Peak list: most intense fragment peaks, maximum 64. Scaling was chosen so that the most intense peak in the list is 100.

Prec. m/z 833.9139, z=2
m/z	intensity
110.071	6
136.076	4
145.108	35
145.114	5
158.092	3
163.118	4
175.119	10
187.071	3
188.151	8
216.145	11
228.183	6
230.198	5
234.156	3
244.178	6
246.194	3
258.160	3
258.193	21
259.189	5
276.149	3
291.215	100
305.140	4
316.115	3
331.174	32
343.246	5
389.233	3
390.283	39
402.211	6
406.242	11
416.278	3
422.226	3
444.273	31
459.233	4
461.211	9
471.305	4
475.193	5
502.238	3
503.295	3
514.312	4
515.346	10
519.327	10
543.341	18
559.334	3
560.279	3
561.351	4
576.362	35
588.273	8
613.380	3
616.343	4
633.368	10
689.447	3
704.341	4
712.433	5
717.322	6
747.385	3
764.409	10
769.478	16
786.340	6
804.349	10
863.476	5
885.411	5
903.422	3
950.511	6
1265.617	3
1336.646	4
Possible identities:
  (itraq4)-AN(deam)AGEESVMNLDK(itraq4) | very strong, 99%
Modifications: an iTRAQ 4-plex tag on the N-terminus, deamidation on N2 and an iTRAQ 4-plex tag on K13
Formula: C63[13C]6H115N17[15N]2O26S
Precursor mass error: +0.5 ppm
Share of listed intensity explained: 50%
Precursor neutral mass: 1665.813 Da
Identified fragments: 291.215: y1; 406.242: y2; 519.327: y3; 633.368: y4; 764.409: y5; 863.476: y6; 950.511: y7; 1265.617: y10; 1336.646: y11; 216.145: b1; 331.174: b2; 402.211: b3; 459.233: b4; 588.273: b5; 717.322: b6; 804.349: b7; 903.422: b8; 616.343: y4-NH3; 747.385: y5-NH3; 786.340: b7-H2O; 885.411: b8-H2O; 188.151: a1; 560.279: a5; 187.071: int N(deam)A; 316.115: int GEE; 145.108: tag ion

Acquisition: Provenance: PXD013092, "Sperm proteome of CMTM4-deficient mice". Sample origin: Mus musculus. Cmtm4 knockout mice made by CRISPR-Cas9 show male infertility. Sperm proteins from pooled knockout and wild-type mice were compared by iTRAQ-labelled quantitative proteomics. Recorded for this sample: material: sperm; itraq mix: Cmtm4 knockout and wild type. The digestion used trypsin. Acquisition instrument: Q Exactive.